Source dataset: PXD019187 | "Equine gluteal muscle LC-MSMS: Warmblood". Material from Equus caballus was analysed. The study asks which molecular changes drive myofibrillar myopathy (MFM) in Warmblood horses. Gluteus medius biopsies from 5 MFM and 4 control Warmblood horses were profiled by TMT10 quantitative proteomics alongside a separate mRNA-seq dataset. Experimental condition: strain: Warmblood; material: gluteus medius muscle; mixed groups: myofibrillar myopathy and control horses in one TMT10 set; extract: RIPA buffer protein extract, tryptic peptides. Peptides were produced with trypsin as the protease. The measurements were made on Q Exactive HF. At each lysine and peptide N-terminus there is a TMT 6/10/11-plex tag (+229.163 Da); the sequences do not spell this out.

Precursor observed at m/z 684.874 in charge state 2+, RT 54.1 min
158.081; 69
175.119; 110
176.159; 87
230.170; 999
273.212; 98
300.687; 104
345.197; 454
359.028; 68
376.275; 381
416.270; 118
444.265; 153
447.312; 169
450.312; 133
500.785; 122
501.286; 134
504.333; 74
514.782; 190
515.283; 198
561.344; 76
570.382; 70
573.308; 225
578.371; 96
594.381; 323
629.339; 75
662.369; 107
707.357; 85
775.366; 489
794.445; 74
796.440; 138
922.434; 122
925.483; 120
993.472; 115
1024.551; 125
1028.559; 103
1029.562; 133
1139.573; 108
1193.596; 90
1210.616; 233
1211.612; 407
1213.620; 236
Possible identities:
1) DVESDFAK (high, 99%)
Mods: only the fixed ones
Explained intensity: 55%
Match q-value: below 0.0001
Source protein: Protein disulfide-isomerase (P4HB, A0A9L0RNA6)
Protein positions: 197-204
Observed mass: 1367.733 Da
Order taken from the database: S4-D5
Fragment ions:
158.081; 69 (none)
175.119; 110 (none)
176.159; 87 (none)
230.170; 999 (whole tag)
273.212; 98 (none)
300.687; 104 (none)
345.197; 454 (b1)
359.028; 68 (none)
376.275; 381 (y1)
416.270; 118 (a2)
444.265; 153 (b2)
447.312; 169 (y2)
450.312; 133 (none)
500.785; 122 (none)
501.286; 134 (none)
504.333; 74 (none)
514.782; 190 (none)
515.283; 198 (none)
561.344; 76 (none)
570.382; 70 (none)
573.308; 225 (b3)
578.371; 96 (none)
594.381; 323 (y3)
629.339; 75 (none)
662.369; 107 (none)
707.357; 85 (none)
775.366; 489 (b5)
794.445; 74 (none)
796.440; 138 (y5)
922.434; 122 (b6)
925.483; 120 (y6)
993.472; 115 (b7)
1024.551; 125 (y7)
1028.559; 103 (none)
1029.562; 133 (none)
1139.573; 108 (none)
1193.596; 90 (none)
1210.616; 233 (none)
1211.612; 407 (none)
1213.620; 236 (none)